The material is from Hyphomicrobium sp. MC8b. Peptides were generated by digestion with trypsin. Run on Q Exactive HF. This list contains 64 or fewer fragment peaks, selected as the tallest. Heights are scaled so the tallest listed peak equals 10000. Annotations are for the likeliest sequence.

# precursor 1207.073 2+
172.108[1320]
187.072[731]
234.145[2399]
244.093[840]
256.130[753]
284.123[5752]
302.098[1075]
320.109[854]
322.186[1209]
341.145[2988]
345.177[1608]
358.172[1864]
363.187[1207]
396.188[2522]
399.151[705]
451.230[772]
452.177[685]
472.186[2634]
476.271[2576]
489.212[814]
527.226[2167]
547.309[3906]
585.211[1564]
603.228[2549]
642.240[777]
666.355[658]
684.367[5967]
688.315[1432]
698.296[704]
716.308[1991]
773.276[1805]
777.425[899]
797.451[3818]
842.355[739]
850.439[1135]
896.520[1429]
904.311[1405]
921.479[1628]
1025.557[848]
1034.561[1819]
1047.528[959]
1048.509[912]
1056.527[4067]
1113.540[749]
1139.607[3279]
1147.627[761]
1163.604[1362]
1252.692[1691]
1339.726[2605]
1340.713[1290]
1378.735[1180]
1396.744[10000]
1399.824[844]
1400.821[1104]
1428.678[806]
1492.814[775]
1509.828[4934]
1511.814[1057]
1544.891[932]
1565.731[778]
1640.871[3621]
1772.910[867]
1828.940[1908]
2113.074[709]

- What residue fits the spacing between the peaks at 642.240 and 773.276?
  They sit 131.036 apart, and that matches methionine (M) (residue mass 131.040).

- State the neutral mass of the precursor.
  2412.131 Da; that is (m/z − 1.00728) times 2.

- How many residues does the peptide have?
  23 amino acid residues.

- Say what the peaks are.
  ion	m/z
int(GE)	187.072
y2	234.145
int(NE)	244.093
int(GEP)	284.123
b3	302.098
int(GMM)	320.109
int(LHA)	322.186
int(GEPG)	341.145
y3-H2O	345.177
y3	363.187
b4	399.151
int(HALE)	451.230
int(PGEGM)	472.186
y4	476.271
y5	547.309
b6	585.211
int(PGEGMM)	603.228
b7	642.240
y6-H2O	666.355
y6	684.367
b8	773.276
y7	797.451
y8	896.520
b9	904.311
y9	1025.557
y20-H2O++	1047.528
y20++	1056.527
y10	1139.607
y11	1252.692
y12	1339.726
y13-H2O	1378.735
y13	1396.744
y14-NH3	1492.814
y14	1509.828
y15	1640.871
y17	1828.940

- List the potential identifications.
  DGEPGEGMMLGSINEVLHALESK
Reliability: very high